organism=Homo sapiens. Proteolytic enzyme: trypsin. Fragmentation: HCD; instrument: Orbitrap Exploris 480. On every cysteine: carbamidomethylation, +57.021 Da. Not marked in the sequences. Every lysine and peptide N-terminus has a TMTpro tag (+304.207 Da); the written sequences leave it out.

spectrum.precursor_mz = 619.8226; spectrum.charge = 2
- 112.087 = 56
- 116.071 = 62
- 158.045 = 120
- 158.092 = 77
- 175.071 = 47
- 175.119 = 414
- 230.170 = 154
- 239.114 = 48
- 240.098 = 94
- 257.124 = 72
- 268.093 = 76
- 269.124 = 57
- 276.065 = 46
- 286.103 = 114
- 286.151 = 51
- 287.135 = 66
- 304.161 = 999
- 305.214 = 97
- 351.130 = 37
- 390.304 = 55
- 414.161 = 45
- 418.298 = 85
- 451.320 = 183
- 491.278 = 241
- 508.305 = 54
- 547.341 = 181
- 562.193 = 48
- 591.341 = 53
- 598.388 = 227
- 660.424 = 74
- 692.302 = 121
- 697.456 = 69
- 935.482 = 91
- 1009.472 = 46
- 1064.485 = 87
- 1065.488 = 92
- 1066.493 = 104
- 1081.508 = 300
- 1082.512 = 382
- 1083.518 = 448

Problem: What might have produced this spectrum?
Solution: LELCDER (0.99)

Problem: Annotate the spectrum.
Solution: Imm-R-NH3 112.087, y1-NH3 158.092, y1 175.119, y2-H2O 286.151, y2-NH3 287.135, y2 304.161, whole tag 305.214, a1 390.304, b1 418.298, b2 547.341, y4-NH3 562.193, b3 660.424, y5 692.302, b5 935.482

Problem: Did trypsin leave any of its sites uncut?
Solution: No missed cleavages.

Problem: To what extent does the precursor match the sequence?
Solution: m/z calculated: 619.8221. Resulting error: +0.7 ppm.